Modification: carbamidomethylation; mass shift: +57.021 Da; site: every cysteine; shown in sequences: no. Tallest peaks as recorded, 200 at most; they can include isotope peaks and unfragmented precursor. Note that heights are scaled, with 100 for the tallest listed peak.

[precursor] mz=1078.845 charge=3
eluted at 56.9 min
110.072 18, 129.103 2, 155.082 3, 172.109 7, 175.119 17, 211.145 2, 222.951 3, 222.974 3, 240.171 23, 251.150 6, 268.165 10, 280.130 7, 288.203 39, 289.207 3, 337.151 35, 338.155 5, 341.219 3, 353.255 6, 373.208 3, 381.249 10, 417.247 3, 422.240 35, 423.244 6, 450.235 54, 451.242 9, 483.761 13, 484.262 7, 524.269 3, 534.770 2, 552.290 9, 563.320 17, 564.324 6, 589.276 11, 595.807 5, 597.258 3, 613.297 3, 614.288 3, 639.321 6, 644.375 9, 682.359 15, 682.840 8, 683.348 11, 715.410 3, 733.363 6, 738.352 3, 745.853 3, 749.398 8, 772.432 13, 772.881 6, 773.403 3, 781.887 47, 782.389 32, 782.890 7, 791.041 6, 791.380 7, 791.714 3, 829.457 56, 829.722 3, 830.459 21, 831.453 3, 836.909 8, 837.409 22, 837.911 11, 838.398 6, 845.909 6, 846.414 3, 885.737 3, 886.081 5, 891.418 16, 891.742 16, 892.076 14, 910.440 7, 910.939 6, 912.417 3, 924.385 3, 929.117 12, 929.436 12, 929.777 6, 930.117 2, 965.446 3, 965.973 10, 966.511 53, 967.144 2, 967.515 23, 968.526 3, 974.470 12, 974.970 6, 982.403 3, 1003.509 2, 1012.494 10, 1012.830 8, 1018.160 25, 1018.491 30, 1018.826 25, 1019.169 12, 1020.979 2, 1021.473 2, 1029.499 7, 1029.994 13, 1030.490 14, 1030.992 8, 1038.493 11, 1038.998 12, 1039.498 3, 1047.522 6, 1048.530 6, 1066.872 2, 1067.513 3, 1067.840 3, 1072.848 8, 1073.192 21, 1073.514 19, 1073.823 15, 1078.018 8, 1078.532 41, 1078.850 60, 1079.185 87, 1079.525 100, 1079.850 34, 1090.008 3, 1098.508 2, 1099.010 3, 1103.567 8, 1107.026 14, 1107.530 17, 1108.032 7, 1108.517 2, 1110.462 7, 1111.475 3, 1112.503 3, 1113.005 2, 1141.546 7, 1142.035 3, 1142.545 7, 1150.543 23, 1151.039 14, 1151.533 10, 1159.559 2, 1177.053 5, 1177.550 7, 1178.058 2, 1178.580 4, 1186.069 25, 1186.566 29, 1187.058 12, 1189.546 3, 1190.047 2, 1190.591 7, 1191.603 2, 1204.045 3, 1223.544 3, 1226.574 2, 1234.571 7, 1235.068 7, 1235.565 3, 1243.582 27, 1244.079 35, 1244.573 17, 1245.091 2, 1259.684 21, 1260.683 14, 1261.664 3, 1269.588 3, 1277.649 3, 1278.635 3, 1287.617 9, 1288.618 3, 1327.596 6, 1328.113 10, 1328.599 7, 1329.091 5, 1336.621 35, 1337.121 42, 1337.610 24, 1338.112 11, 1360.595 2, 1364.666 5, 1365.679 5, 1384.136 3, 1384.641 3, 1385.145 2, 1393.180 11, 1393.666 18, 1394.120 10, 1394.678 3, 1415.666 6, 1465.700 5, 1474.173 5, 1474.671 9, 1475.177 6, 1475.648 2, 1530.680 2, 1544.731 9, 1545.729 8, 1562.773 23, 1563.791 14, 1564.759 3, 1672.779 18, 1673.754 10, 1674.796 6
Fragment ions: 175.119 is y_1 +R, 288.203 is y_2 +I, 417.247 is y_3 +E, 644.375 is y_6 +GAV, 715.410 is y_7 +A, 772.432 is y_8 +G, 829.457 is y_9 +G, 966.511 is y_10 +H, 483.761 is y_10^2, 1103.567 is y_11 +H, 552.290 is y_11^2, 1190.591 is y_12 +S, 595.807 is y_12^2, 1277.649 is y_13 +S, 639.321 is y_13^2, 1364.666 is y_14 +S, 682.840 is y_14^2, 1465.700 is y_15 +T, 733.363 is y_15^2, 1562.773 is y_16 +P, 781.887 is y_16^2, 845.909 is y_17^2 +Q, 910.440 is y_18^2 +E, 974.470 is y_19^2 +Q, 1038.493 is y_20^2 +Q, 1107.026 is y_21^2 +H, 1150.543 is y_22^2 +S, 1186.069 is y_23^2 +A, 1243.582 is y_24^2 +D, 1336.621 is y_25^2 +W, 1018.160 is y_29^3, 280.130 is b_3 +[Gln->pyro-Glu]-QAP, 337.151 is b_4 +G, 450.235 is b_5 +L, 563.320 is b_6 +L, 749.398 is b_7 +W, 1159.559 is b_11, 1287.617 is b_12 +Q, 1415.666 is b_13 +Q, 1544.731 is b_14 +E, 1672.779 is b_15 +Q, 1474.173 is b_29^2, 772.881 is y_16-18^2, 836.909 is y_17-18^2, 837.409 is y_17-17^2, 1029.499 is y_20-18^2, 1029.994 is y_20-17^2, 1098.508 is y_21-17^2, 1177.053 is y_23-18^2, 1234.571 is y_24-18^2, 1327.596 is y_25-18^2, 1328.113 is y_25-17^2, 1384.136 is y_26-18^2, 1141.546 is b_11-18, 1269.588 is b_12-18, 1223.544 is b_23-17^2, 155.082 is a_2, 422.240 is a_5, 1072.848 is precursor-18^3, 1078.850 is precursor^3, 268.165 is internal PGL, 381.249 is internal PGLL, 682.359 is internal PGLLWD, 110.072 is imm H, 289.207 is y_2 isotope, 338.155 is b_4 isotope, 423.244 is a_5 isotope, 451.242 is b_5 isotope, 484.262 is y_10^2 isotope, 564.324 is b_6 isotope, 683.348 is y_14^2 isotope, 782.389 is y_16^2 isotope, 782.890 is y_16^2 2nd isotope, 830.459 is y_9 isotope, 837.911 is y_17-17^2 isotope, 846.414 is y_17^2 isotope, 910.939 is y_18^2 isotope, 967.515 is y_10 isotope, 968.526 is y_10 2nd isotope, 974.970 is y_19^2 isotope, 1018.491 is y_29^3 isotope, 1018.826 is y_29^3 2nd isotope, 1030.490 is y_20-17^2 isotope, 1030.992 is y_20-17^2 2nd isotope, 1038.998 is y_20^2 isotope, 1039.498 is y_20^2 2nd isotope, 1073.192 is precursor-18^3 isotope, 1079.185 is precursor^3 isotope, 1079.525 is precursor^3 2nd isotope, 1079.850 is precursor^3 3rd isotope, 1099.010 is y_21-17^2 isotope, 1107.530 is y_21^2 isotope, 1108.032 is y_21^2 2nd isotope, 1142.545 is b_11-18 isotope, 1151.039 is y_22^2 isotope, 1151.533 is y_22^2 2nd isotope, 1177.550 is y_23-18^2 isotope, 1178.058 is y_23-18^2 2nd isotope, 1186.566 is y_23^2 isotope, 1187.058 is y_23^2 2nd isotope, 1191.603 is y_12 isotope, 1235.068 is y_24-18^2 isotope, 1235.565 is y_24-18^2 2nd isotope, 1244.079 is y_24^2 isotope, 1244.573 is y_24^2 2nd isotope, 1288.618 is b_12 isotope, 1337.121 is y_25^2 isotope, 1365.679 is y_14 isotope, 1384.641 is y_26-18^2 isotope, 1385.145 is y_26-18^2 2nd isotope, 1474.671 is b_29^2 isotope, 1475.177 is b_29^2 2nd isotope, 1545.729 is b_14 isotope
First choice: [Gln->pyro-Glu]-QAPGLLWDASHQQEQPTSSSHHGGAGAVEIR
ID confidence: secure
Molecular formula: C138H208N44O47 | Share of listed intensity explained: 75% | Species: Homo sapiens

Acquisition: The sample was prepared from Homo sapiens. The sample: material: liver tissue; method: LC-MS/MS, Q Exactive HF. The enzyme used for digestion was trypsin. How were the ions fragmented? By HCD.